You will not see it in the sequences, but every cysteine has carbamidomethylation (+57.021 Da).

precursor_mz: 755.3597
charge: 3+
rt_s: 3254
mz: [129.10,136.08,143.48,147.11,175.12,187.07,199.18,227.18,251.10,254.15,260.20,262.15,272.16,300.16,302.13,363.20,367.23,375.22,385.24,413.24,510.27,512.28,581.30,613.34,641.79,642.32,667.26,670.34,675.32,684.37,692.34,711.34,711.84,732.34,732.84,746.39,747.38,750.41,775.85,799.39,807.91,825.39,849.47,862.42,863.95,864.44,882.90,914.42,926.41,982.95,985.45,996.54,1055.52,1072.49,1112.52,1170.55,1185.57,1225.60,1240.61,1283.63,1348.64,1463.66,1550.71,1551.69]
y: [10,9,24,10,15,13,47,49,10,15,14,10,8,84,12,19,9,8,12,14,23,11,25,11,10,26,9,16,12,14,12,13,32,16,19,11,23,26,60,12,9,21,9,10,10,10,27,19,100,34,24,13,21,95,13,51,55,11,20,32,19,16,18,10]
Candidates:
1. ADLLSDVSN[+0.9840]YISADDTAHDLK [0.98]
Backbone bonds with an ion: 18 of 20 | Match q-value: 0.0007 | Protein match: Condensin complex subunit dpy-26 (dpy-26, G5EGE9) | Location: 235-255 | Taxon: Caenorhabditis elegans | Residues the ladder does not order: A1-D2, T16-A17
Fragment annotation: 129.10 y1-H2O, 136.08 imm Y, 147.11 y1, 187.07 b2, 199.18 int(LL-CO), 227.18 int(LL), 260.20 y2, 272.16 a3, 300.16 b3, 302.13 int(SDV), 375.22 y3, 385.24 a4, 413.24 b4, 512.28 y4, 684.37 y6, 732.34 y13++, 732.84 y13++ M+1, 775.85 y14++, 799.39 y7, 825.39 y15++, 882.90 y16++, 914.42 y8, 926.41 y17++, 982.95 y18++, 985.45 y9, 1072.49 y10, 1185.57 y11, 1348.64 y12, 1463.66 y13, 1550.71 y14

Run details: The analysed material came from Caenorhabditis elegans. Protein cleavage by trypsin. Measured on Orbitrap Ascend.